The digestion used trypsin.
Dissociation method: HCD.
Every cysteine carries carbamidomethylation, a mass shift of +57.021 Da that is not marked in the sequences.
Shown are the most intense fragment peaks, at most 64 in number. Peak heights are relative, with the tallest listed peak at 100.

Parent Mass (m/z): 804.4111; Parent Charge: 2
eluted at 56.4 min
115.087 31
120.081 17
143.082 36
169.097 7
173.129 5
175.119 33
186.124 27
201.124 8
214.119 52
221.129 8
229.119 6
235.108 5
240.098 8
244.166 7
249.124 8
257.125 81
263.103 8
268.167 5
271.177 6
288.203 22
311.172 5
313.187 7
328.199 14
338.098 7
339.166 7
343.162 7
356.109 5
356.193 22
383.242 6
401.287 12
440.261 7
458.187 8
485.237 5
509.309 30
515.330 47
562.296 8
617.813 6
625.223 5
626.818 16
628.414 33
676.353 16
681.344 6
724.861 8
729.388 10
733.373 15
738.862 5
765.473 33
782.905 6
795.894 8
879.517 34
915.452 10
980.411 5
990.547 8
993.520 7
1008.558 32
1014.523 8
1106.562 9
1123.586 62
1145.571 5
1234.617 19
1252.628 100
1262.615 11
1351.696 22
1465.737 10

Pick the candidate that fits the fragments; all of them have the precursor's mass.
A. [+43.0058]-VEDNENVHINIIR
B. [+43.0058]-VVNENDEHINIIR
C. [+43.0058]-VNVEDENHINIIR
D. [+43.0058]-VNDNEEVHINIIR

It is C, [+43.0058]-VNVEDENHINIIR.

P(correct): 99%
Annotated peaks: y10+ (1252.628), b2+ (257.125), y9+ (1123.586), int NV (214.119), y4+ (515.330), b1+ (143.082), y7+ (879.517), y6+ (765.473), y5+ (628.414), y1+ (175.119), y8+ (1008.558), a1+ (115.087), int NV-CO (186.124), b3+ (356.193), y11+ (1351.696), y2+ (288.203), y10-H2O+ (1234.617), y11++ (676.353), y10++ (626.818), y12++ (733.373), a3+ (328.199), y3+ (401.287), y12+ (1465.737), y9-NH3+ (1106.562), b2-NH3+ (240.098), int VE-CO (201.124), y9++ (562.296), y8-H2O+ (990.547), y12-NH3++ (724.861), p-NH3++ (795.894), int NVED (458.187), y7++ (440.261), int NVE (343.162), b3-NH3+ (339.166), y10-H2O++ (617.813), int VE (229.119), y2-NH3+ (271.177), y6++ (383.242), b8+ (980.411), b4+ (485.237)